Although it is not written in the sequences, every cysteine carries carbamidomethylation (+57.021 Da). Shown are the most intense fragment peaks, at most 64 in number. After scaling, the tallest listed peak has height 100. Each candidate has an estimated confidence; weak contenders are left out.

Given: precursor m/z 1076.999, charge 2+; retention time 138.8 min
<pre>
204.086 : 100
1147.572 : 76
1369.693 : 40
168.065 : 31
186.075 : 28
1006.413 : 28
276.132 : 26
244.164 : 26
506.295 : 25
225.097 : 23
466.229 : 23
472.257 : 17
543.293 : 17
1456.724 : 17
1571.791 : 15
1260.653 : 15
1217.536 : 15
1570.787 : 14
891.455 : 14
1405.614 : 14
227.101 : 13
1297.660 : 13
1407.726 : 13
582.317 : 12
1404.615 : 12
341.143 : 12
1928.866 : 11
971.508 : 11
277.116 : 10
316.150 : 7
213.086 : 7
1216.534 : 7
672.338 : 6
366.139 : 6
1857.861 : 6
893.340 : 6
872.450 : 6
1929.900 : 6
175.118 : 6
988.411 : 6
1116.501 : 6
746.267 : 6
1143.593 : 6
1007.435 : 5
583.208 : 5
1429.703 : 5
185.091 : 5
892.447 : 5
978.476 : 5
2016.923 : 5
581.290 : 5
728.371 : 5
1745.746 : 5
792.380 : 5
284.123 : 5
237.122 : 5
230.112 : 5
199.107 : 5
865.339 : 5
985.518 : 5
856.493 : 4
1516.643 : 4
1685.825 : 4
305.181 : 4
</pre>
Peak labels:
- 175.118: y1
- 1147.572: y10
- 1260.653: y11
- 1407.726: y12
- 1570.787: y13
- 1685.825: y14
- 1857.861: y16
- 225.097: b2
- 583.208: b6
- 746.267: b7
- 893.340: b8
- 1006.413: b9
- 988.411: b9-H2O
- 865.339: a8
- 1571.791: y13 M+1
Top hit: HSAGDDYFIPSQAFLEAER
How sure: highly likely
Next best: none close
Mods: none
Chemical formula: C96H137N25O32
Theoretical neutral mass: 2151.9861 Da
Share of listed intensity explained: 27%
Cleavages seen: 8 of 18
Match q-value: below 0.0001

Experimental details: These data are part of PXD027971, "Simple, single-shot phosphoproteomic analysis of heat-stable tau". Species in the dataset: Macaca mulatta and Rattus norvegicus. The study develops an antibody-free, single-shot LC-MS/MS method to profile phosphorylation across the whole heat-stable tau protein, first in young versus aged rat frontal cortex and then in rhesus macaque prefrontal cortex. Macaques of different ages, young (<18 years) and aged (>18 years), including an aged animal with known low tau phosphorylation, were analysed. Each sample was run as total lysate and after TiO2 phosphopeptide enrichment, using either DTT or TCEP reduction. Sample details: material: dorsolateral prefrontal cortex; time: 15.5 years of age; age group: young; extract: heat-stable fraction, total lysate (unenriched). The proteins had been digested by trypsin. The peptides were measured on Q Exactive.